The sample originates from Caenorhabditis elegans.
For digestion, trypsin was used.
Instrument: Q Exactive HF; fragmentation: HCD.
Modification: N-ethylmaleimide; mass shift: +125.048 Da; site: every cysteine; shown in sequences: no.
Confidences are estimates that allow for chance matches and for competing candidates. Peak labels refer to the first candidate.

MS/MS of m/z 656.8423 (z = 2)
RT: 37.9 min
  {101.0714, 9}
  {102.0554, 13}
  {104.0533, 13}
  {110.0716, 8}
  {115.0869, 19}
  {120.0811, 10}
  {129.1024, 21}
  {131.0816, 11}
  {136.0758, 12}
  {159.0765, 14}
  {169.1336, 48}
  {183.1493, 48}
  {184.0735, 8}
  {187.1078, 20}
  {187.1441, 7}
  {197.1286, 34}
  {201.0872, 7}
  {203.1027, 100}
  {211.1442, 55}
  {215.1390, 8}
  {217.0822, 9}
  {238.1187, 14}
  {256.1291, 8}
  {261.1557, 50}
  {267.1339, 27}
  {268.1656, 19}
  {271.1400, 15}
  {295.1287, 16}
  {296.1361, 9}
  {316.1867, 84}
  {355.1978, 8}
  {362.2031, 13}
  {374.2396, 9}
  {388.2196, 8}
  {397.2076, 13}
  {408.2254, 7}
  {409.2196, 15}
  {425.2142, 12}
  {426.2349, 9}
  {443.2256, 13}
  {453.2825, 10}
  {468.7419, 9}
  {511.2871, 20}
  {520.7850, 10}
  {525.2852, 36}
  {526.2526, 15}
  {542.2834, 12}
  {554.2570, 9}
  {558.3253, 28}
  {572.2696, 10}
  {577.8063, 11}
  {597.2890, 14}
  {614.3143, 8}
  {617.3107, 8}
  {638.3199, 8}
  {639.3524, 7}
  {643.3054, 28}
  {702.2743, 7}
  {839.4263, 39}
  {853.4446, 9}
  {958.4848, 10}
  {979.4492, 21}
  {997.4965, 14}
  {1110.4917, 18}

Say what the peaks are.
mz,ion
102.0554,E immonium
131.0816,a2
159.0765,b2
238.1187,b3-H2O
256.1291,b3
316.1867,y3
355.1978,b4
408.2254,b5-H2O
426.2349,b5
558.3253,y4
577.8063,y10++
958.4848,y8
997.4965,b9

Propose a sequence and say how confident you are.
GTPVAEEAK(+114.04)PIS (prob. 99%)

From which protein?
Uncharacterized protein F13E6.1 (F13E6.1, P55326), residues 184 to 195.

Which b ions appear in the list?
b2, b3, b4, b5 and b9.